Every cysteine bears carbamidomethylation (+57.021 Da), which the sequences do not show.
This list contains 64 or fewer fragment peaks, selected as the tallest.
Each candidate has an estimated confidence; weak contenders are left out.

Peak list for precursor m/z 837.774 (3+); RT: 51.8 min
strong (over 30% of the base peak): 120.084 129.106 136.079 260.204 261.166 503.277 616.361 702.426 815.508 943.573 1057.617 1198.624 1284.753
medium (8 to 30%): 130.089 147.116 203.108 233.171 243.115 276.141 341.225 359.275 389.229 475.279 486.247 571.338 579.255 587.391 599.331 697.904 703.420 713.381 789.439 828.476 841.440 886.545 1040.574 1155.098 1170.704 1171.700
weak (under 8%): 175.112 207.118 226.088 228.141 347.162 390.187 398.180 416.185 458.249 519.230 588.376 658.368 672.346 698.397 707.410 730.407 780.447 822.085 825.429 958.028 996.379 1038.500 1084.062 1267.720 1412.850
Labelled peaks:
1040.57,y10-H2O
Best candidate: LDHRCRIFQNLDGALDEVVLK (60%); else other (40%)
Neutral mass: 2510.300 Da

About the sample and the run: The biological material was derived from Homo sapiens. Tandem mass spectra were obtained by HCD.